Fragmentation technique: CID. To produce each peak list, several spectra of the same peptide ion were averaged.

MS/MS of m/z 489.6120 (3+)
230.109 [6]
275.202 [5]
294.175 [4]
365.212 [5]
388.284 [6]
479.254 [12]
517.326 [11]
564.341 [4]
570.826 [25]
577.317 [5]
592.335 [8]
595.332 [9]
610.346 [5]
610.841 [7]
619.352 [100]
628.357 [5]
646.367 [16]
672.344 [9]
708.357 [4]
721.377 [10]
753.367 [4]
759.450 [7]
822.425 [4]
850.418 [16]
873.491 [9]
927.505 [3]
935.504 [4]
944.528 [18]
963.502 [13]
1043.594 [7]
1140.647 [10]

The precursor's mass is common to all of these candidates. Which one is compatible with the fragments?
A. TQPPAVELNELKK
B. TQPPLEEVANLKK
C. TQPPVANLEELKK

Candidate C. Matched b and y ions per candidate: 9 for A, 7 for B and 13 for C.

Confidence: near certain
Peak labels:
ion	m/z
b2	230.109
y2	275.202
internal-PPV	294.175
internal-PPVA	365.212
y3	388.284
internal-PPVAN	479.254
y4	517.326
y10^2+	570.826
internal-PPVANL	592.335
y11-H2O^2+	610.346
y11-NH3^2+	610.841
y11^2+	619.352
y5-H2O	628.357
y5	646.367
b7	708.357
y6	759.450
y7	873.491
y8-NH3	927.505
y8	944.528
y9	1043.594
y10	1140.647